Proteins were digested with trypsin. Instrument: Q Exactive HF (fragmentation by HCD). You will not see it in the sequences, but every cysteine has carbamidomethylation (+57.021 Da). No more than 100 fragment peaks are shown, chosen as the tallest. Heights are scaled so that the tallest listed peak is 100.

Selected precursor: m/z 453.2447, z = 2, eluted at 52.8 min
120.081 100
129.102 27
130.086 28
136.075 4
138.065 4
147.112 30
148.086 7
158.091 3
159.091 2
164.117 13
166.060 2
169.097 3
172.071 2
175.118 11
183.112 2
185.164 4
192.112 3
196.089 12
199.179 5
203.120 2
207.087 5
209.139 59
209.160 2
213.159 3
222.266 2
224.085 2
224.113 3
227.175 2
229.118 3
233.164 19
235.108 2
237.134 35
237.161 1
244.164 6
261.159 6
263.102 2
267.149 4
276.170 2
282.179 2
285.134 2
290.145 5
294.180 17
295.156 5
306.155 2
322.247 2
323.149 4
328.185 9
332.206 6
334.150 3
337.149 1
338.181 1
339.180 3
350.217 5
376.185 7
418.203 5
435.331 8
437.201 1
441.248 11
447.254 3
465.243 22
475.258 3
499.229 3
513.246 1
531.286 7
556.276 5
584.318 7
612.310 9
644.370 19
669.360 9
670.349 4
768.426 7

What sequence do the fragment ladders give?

In neutral form, the 2+ precursor at m/z 453.2447 has a mass of 904.475 Da.

y ladder, starting at 19.018 for water plus a proton, read from the C-terminus:
y1 147.112: +128.094 = K
y2 294.180: +147.068 = F
y3 441.248: +147.068 = F
y4 556.276: +115.028 = D
y5 669.360: +113.084 = L/I
y6 768.426: +99.066 = V
From: last y ion; to: whole peptide (MH+); difference: 137.06 = H

The b series is read from the N-terminus and starts from a proton (1.007):
b2 237.134: +236.127 = a gap that could be H + V
b3 350.217: +113.083 = L/I
b4 465.243: +115.026 = D
b5 612.310: +147.067 = F
The last b ion falls 275.16 short of MH+ minus water, which corresponds to a gap that could be F + K

The matching peptide is HVIDFFK; 904.481 Da is its calculated mass. Telling L from I takes more than these masses.

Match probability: 99%
Interpreted peaks:
120.081 immonium F
209.139 a2
237.134 b2
147.112 y1
130.086 y1-NH3
129.102 y1-H2O
465.243 b4
294.180 y2
441.248 y3
669.360 y5
612.310 b5
328.185 internal-VID
584.318 a5
768.426 y6
376.185 internal-IDF
332.206 b3-H2O
350.217 b3
556.276 y4
185.164 internal-VI-CO
229.118 internal-ID
213.159 internal-VI
276.170 y2-H2O
263.102 internal-DF
235.108 internal-DF-CO